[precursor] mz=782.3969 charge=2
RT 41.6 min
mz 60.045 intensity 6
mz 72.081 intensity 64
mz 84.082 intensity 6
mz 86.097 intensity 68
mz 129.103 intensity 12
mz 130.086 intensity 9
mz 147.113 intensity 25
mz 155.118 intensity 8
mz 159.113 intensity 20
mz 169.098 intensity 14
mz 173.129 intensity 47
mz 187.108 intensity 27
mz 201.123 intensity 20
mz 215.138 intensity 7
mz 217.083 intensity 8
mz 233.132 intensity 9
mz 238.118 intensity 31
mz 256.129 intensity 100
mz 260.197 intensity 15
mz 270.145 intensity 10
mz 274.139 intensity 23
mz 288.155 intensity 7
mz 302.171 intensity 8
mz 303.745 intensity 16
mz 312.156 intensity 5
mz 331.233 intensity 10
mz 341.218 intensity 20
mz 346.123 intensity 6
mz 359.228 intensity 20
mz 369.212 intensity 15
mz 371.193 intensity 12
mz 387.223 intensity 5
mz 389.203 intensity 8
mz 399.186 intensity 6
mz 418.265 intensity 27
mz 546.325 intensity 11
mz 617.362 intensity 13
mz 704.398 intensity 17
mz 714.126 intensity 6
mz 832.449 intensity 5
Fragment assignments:
147.11 y1
260.20 y2
331.23 y3
418.27 y4
546.33 y5
617.36 y6
704.40 y7
832.45 y8
187.11 b2
274.14 b3
387.22 b4
129.10 y1-H2O
130.09 y1-NH3
169.10 b2-H2O
256.13 b3-H2O
369.21 b4-H2O
159.11 a2
359.23 a4
173.13 int SI-CO
201.12 int SI
215.14 int IT
217.08 int TD
270.15 int SSI-H2O
288.16 int SSI
302.17 int SIT
346.12 int TDE
389.20 int SSIT
60.05 immonium S
72.08 immonium V
84.08 immonium K-NH3
86.10 immonium L/I
First choice: VSSITDEQSAQSALK [0.99]
Modified residues: none | Molecular formula: C64H110N18O27 | Monoisotopic mass: 1562.7788 Da | Intensity explained: 85% | Bond coverage: 11 of 14 | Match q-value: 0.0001 | Precursor neutral mass: 1562.779 Da | Order not shown by the fragments: V1-S2, T5-E7

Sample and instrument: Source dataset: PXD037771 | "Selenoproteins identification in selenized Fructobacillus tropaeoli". The sample was obtained from Fructobacillus tropaeoli. Sample details: strain: CRL 2034; material: cell-free extract; medium: MRSf; time: 24 h growth; extract: size-exclusion chromatography selenium peak fraction, trypsin digest. Proteins were subjected to digestion with trypsin. Mass spectrometer: Q Exactive HF. Fragmentation method: HCD.